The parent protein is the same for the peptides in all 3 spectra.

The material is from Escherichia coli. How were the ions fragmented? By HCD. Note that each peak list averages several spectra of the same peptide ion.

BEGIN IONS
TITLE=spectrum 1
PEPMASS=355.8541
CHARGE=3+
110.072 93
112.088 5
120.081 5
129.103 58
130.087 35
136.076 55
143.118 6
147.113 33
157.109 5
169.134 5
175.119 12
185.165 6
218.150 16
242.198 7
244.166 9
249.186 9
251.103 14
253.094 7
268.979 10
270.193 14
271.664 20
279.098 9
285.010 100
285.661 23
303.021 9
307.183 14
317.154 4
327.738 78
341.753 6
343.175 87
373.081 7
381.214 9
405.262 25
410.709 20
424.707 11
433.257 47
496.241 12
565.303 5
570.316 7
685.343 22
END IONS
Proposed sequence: RLYHDYAK
Chance of being right: 0.99
Alternative assignments: none found
Annotation:
m/z 110.072: Imm-H
m/z 112.088: Imm-R-NH3
m/z 129.103: y1-H2O
m/z 130.087: y1-NH3
m/z 136.076: Imm-Y
m/z 147.113: y1
m/z 218.150: y2
m/z 242.198: a2
m/z 251.103: int(DY-CO)
m/z 253.094: int(HD)
m/z 270.193: b2
m/z 279.098: int(DY)
m/z 285.661: b4^2
m/z 317.154: y5^2
m/z 343.175: b5^2
m/z 381.214: y3
m/z 405.262: a3
m/z 424.707: b6^2
m/z 433.257: b3
m/z 496.241: y4
m/z 570.316: b4
m/z 685.343: b5

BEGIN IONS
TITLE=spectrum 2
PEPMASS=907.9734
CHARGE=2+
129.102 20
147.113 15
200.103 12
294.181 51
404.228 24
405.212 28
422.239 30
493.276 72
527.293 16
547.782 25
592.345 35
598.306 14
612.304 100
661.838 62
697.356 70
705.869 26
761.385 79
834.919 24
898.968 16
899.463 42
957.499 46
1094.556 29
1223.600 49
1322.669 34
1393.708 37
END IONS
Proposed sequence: RLAGETLSEHEVAQFK
Chance of being right: 0.99
Alternative assignments: none found
Annotation:
m/z 129.102: y1-H2O
m/z 147.113: y1
m/z 200.103: int(AQ)
m/z 294.181: y2
m/z 404.228: y3-H2O
m/z 405.212: y3-NH3
m/z 422.239: y3
m/z 493.276: y4
m/z 527.293: b5
m/z 547.782: b10^2
m/z 592.345: y5
m/z 612.304: b11^2
m/z 661.838: b12^2
m/z 697.356: b13^2
m/z 761.385: b14^2
m/z 834.919: b15^2
m/z 898.968: parent-H2O^2
m/z 899.463: parent-NH3^2
m/z 957.499: b9
m/z 1094.556: b10
m/z 1223.600: b11
m/z 1322.669: b12
m/z 1393.708: b13

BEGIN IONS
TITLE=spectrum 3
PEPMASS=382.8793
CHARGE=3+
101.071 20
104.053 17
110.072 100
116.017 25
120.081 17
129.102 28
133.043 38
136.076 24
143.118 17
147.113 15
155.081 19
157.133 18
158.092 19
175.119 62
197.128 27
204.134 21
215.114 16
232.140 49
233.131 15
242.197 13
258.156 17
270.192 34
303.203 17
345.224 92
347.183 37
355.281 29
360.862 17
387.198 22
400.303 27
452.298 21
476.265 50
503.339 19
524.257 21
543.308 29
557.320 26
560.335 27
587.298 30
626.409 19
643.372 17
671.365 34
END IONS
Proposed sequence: RILC[Carbamidomethyl]QMIGR
Chance of being right: 0.99
Alternative assignments: none found
Annotation:
m/z 101.071: Imm-Q
m/z 104.053: Imm-M
m/z 133.043: Imm-C(cam)
m/z 158.092: y1-NH3
m/z 175.119: y1
m/z 215.114: y2-NH3
m/z 232.140: y2
m/z 242.197: a2
m/z 270.192: b2
m/z 345.224: y3
m/z 355.281: a3
m/z 476.265: y4
m/z 543.308: b4
m/z 587.298: y5-NH3
m/z 643.372: a5
m/z 671.365: b5

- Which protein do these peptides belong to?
  Uronate isomerase (uxaC, P0A8G3).

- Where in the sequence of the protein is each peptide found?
  RLYHDYAK (18-25), RLAGETLSEHEVAQFK (261-276), RILCQMIGR (427-435).

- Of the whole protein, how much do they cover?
  That is 33 of 470 residues, so 7%.